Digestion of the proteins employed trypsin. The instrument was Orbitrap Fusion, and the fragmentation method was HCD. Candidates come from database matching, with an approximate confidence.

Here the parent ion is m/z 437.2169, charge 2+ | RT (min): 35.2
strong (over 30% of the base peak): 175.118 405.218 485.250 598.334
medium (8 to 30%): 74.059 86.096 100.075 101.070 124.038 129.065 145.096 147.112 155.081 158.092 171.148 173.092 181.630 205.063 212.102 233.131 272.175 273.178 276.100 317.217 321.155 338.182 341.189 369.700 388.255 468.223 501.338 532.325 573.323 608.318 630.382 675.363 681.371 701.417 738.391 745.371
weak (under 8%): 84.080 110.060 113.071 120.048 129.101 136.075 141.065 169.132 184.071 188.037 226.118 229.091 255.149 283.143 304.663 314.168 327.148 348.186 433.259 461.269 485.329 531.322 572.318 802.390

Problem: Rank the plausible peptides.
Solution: {"AGM(ox)IFYR": 0.99}

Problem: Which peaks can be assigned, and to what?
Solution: 175.118 [y1], 338.182 [y2], 485.250 [y3], 598.334 [y4], 745.371 [y5], 802.390 [y6], 129.065 [b2], 276.100 [b3], 158.092 [y1-NH3], 321.155 [y2-NH3], 468.223 [y3-NH3], 681.371 [y5-CH4SO], 738.391 [y6-CH4SO], 212.102 [b3-CH4SO], 101.070 [a2], 405.218 [prec-CH4SO++], 205.063 [internal-GM(ox)], 86.096 [immonium L/I], 136.075 [immonium Y]

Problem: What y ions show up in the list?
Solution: y1, y2, y3, y4, y5 and y6.

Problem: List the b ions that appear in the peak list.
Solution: b2 and b3.